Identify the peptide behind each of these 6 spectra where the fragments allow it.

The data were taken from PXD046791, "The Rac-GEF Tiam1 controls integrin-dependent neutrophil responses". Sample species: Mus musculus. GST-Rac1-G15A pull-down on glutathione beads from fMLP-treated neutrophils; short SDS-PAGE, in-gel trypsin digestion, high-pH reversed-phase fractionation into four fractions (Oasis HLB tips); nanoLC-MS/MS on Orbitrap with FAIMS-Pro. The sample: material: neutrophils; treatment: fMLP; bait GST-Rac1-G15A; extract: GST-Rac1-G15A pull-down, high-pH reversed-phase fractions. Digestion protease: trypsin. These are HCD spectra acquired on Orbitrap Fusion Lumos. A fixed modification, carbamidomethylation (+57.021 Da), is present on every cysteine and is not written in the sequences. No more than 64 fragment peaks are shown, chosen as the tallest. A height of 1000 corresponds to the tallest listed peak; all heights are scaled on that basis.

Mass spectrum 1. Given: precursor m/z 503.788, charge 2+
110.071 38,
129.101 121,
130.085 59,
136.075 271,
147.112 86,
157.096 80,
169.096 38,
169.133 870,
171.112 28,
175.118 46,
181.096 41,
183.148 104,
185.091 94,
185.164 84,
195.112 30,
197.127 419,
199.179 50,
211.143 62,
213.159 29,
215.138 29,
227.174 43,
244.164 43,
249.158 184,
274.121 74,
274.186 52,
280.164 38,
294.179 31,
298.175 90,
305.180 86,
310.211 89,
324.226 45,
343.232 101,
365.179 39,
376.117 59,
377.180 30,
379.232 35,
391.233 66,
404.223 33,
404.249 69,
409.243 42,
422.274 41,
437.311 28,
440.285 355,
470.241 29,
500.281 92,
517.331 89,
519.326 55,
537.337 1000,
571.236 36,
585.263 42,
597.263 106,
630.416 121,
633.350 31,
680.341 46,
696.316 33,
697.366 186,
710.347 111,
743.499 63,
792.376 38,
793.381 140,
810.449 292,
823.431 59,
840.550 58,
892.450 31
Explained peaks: 129.101 y1-H2O | 130.085 y1-NH3 | 147.112 y1 | 169.133 a2 | 185.164 VL-CO internal | 195.112 PP internal | 197.127 b2 | 213.159 VL internal | 274.121 LC internal | 294.179 PPV internal | 310.211 b3 | 343.232 y3 | 391.233 PPPV internal | 422.274 y4-H2O | 440.285 y4 | 470.241 b4 | 537.337 y5 | 680.341 y6-NH3 | 697.366 y6 | 810.449 y7
Suggested sequence: (+26)-AVLCPPPVK, probable
Mods: an acetaldehyde adduct on the N-terminus
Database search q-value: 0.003
Residues whose order the peaks leave open: A1-V2, P7-V8

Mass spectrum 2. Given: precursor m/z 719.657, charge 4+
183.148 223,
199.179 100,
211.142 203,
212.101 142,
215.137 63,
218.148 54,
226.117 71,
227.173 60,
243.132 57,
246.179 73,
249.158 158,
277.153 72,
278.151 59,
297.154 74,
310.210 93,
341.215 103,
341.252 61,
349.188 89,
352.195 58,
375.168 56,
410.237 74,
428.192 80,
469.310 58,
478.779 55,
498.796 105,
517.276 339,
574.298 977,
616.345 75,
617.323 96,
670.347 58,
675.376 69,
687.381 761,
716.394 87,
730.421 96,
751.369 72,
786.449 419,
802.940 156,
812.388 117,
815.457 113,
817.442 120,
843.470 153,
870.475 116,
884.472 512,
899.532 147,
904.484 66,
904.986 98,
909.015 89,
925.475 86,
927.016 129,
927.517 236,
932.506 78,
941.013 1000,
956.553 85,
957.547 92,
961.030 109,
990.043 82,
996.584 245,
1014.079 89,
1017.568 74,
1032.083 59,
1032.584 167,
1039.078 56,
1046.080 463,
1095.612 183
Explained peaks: 478.779 y10^2 | 517.276 y5 | 574.298 y6 | 616.345 y13^2 | 687.381 y15^2 | 786.449 y8 | 843.470 y9 | 870.475 b9-NH3 | 956.553 y10
Suggested sequence: SFLQLGAGLSVGLSGLAAGFAIGIVGDAGVR as its M+2 isotope, uncertain

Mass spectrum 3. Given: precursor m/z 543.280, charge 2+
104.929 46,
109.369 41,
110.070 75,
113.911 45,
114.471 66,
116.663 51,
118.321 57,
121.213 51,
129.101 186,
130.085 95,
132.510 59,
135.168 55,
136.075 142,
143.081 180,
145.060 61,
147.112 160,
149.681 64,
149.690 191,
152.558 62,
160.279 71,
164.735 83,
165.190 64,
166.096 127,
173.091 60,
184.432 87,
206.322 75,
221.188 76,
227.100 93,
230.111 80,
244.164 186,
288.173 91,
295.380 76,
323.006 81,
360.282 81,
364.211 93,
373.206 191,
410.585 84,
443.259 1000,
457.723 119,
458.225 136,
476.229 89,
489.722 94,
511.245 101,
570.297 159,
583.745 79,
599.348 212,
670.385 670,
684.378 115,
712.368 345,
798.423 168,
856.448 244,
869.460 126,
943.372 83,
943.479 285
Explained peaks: 129.101 y1-H2O | 130.085 y1-NH3 | 143.081 b2 | 147.112 y1 | 230.111 b3 | 443.259 y4 | 599.348 y5 | 670.385 y6 | 856.448 y8 | 943.479 y9
Suggested sequence: AASGEAK(fo)PQAK, probable
Mods: formylation on K7
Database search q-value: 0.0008
Residues whose order the peaks leave open: G4-E5, P8-A10

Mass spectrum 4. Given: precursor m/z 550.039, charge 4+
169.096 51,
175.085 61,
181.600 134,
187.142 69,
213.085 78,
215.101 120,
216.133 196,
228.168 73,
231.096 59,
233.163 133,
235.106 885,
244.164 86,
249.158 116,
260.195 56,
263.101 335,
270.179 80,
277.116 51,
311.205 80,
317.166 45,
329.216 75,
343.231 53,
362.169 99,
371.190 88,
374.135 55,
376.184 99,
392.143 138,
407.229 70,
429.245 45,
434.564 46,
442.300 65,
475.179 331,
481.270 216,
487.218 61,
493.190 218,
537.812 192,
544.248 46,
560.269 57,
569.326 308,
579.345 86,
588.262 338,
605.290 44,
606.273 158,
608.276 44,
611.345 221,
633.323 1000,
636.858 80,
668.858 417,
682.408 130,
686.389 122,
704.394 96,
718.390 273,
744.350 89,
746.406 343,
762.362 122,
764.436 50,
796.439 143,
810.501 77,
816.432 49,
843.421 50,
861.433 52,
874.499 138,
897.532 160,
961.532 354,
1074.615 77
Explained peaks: 213.085 ET-H2O internal | 215.101 VD internal | 216.133 SK internal | 231.096 ET internal | 235.106 a2 | 260.195 y2 | 263.101 b2 | 270.179 LK(fo) internal | 277.116 FE internal | 311.205 LSK-H2O internal | 317.166 y5^2 | 329.216 LSK internal | 343.231 y3-CH4SO | 362.169 VDF internal | 371.190 K(fo)VD internal | 374.135 b3-H2O | 376.184 DFL internal | 392.143 b3 | 407.229 y3 | 429.245 y7-NH3^2 | 442.300 LSKL internal | 475.179 b4-H2O | 481.270 y8^2 | 487.218 LPEM(ox) internal | 493.190 b4 | 537.812 y9^2 | 569.326 y5-CH4SO | 579.345 y10-CH4SO^2 | 588.262 b5-H2O | 606.273 b5 | 611.345 y10^2 | 633.323 y5 | 636.858 y11-CH4SO^2 | 668.858 y11^2 | 682.408 y6-CH4SO | 686.389 y12-CH4SO^2 | 718.390 y12^2 | 744.350 b6-H2O | 746.406 y6 | 762.362 b6 | 764.436 y13-CH4SO^2 | 796.439 y13^2 | 810.501 y7-CH4SO | 843.421 b7-H2O | 861.433 b7 | 874.499 y7 | 897.532 y8-CH4SO | 961.532 y8 | 1074.615 y9
Suggested sequence: DFETLK(fo)VDFLSKLPEM(ox)LK, probable
Mods: formylation on K6 and oxidation on M16
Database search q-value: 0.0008
Residues whose order the peaks leave open: D1-F2, P14-E15, L17-K18

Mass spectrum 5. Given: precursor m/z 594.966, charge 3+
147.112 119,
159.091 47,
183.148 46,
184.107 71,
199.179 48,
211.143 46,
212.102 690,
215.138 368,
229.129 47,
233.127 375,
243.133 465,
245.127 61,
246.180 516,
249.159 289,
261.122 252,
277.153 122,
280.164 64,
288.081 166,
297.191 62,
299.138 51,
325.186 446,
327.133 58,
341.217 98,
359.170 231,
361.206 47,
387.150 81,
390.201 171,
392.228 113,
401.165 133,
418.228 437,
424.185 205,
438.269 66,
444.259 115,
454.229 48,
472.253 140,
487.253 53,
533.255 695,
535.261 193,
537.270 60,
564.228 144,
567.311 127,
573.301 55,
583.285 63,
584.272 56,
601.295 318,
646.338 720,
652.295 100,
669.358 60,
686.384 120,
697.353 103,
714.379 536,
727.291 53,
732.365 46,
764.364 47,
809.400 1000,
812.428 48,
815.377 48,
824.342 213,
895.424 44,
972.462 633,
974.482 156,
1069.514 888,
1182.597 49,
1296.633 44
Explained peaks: 147.112 y1 | 183.148 LP-CO internal | 184.107 PN-CO internal | 211.143 LP internal | 212.102 PN internal | 215.138 a2 | 233.127 PY-CO internal | 243.133 b2 | 245.127 FP internal | 246.180 y2 | 249.159 YI-CO internal | 261.122 PY internal | 277.153 YI internal | 288.081 DGD internal | 299.138 YY-CO internal | 325.186 PNL internal | 327.133 YY internal | 359.170 FPN internal | 361.206 y3 | 387.150 DGDV internal | 390.201 b3 | 401.165 IDGD internal | 418.228 y4 | 424.185 PYY internal | 472.253 FPNL internal | 487.253 b4 | 533.255 y5 | 535.261 y9^2 | 537.270 LPYY internal | 573.301 a5 | 583.285 b5-H2O | 584.272 b5-NH3 | 601.295 b5 | 646.338 y6 | 652.295 PYYID internal | 686.384 a6 | 697.353 y12^2 | 714.379 b6 | 809.400 y7 | 972.462 y8 | 1069.514 y9 | 1182.597 y10 | 1296.633 y11
Suggested sequence: LEFPNLPYYIDGDVK, secure
Mods: none
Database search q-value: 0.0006
Residues whose order the peaks leave open: L1-E2

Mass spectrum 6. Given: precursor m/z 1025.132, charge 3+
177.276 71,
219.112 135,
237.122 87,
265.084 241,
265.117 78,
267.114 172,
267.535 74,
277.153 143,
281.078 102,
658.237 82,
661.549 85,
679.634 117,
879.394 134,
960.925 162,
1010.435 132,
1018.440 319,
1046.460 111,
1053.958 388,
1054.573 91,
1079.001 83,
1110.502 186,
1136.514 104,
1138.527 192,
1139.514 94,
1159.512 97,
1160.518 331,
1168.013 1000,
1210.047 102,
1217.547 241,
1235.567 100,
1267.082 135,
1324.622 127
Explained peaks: 237.122 a2 | 265.084 y2 | 265.117 b2 | 277.153 YL internal | 879.394 b15^2 | 960.925 b16^2 | 1018.440 b17^2 | 1053.958 b18^2 | 1110.502 b19^2 | 1138.527 b10 | 1168.013 b20^2 | 1217.547 b21^2 | 1235.567 b11 | 1267.082 b22^2
Suggested sequence: TYLNGDHVTHPDFM(ox)LYDALDVVLYMD, probable
Mods: oxidation on M14
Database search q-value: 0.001
Residues whose order the peaks leave open: T1-Y2, L3-H10, D12-L15, L23-Y24, M25-D26